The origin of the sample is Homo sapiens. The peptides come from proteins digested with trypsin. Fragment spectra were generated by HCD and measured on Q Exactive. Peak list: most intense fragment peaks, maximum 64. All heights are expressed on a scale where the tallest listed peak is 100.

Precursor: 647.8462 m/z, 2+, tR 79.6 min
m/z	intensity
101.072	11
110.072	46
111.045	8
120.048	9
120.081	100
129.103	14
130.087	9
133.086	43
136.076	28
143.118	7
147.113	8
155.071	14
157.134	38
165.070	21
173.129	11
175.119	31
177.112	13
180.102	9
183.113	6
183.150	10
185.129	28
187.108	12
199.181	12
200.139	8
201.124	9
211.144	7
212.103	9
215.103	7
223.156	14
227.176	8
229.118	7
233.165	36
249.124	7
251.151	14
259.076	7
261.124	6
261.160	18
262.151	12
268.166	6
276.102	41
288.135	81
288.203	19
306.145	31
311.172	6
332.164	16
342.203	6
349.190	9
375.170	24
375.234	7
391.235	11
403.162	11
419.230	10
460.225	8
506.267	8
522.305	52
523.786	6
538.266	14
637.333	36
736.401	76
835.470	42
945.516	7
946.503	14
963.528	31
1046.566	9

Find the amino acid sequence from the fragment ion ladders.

For the precursor at m/z 647.8462 in charge state 2+, the neutral mass is 1293.678 Da.

y ions read from the C-terminal end; the starting point is water plus a proton (19.018):
y1 175.119: +156.101 = R
y2 262.151: +87.032 = S
y3 375.234: +113.083 = L/I
y4 522.305: +147.071 = F
y5 637.333: +115.028 = D
y6 736.401: +99.068 = V
y7 835.470: +99.069 = V
y8 963.528: +128.058 = Q
The gap from the last y ion to the whole peptide (MH+) is 331.16, which corresponds to a gap, not read here

b ions read from the N-terminal end; the starting point is a proton (1.007):
b2 185.129: +184.122 = a gap (could be A + L/I, in either order)
b3 332.164: +147.035 = M(+15.99)
b4 460.225: +128.061 = Q

So far the sequence reads [gap 184.122]M(ox)QVVDFLSR, with masses in place of the unread parts. L is written for L/I.

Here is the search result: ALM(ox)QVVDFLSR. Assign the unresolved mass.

184.122: AL, 184.121 by calculation
Whole peptide: calculated 1293.675 Da, measured 1293.678.

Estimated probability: 99%
Peak assignments: 120.08: imm. F, 736.40: y6, 522.31: y4, 835.47: y7, 276.10: internal M(ox)Q, 157.13: a2, 233.17: internal FL-CO, 637.33: y5, 963.53: y8, 175.12: y1, 185.13: b2, 375.17: internal M(ox)QV, 261.16: internal FL, 332.16: b3, 946.50: y8-NH3, 262.15: y2, 187.11: internal VD-CO, 173.13: internal LS-CO, 101.07: imm. Q, 1046.57: y9-CH4SO, 201.12: internal LS, 460.23: b4, 215.10: internal VD, 375.23: y3, 945.52: y8-H2O, 268.17: b3-CH4SO, 183.11: internal LS-H2O